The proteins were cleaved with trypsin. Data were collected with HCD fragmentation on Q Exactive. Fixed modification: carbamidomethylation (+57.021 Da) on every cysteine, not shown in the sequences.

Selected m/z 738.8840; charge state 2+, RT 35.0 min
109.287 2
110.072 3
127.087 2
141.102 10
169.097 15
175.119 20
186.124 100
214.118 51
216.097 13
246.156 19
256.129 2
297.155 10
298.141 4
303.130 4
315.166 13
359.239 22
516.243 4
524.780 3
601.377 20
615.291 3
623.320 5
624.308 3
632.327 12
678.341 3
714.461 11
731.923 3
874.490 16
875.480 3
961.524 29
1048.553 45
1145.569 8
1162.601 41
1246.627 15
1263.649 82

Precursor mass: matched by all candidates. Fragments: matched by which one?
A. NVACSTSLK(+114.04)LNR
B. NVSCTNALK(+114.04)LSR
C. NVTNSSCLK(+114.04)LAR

C fits best.

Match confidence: very strong
Peak labels: y1+ 175.119, a2+ 186.124, b2+ 214.118, int TN 216.097, y2+ 246.156, b3-H2O+ 297.155, b3-NH3+ 298.141, int TNS 303.130, b3+ 315.166, y3+ 359.239, b5+ 516.243, y8++ 524.780, y4+ 601.377, y10-H2O++ 623.320, y10++ 632.327, y5+ 714.461, y6+ 874.490, y7+ 961.524, y8+ 1048.553, y9-NH3+ 1145.569, y9+ 1162.601, y10-NH3+ 1246.627, y10+ 1263.649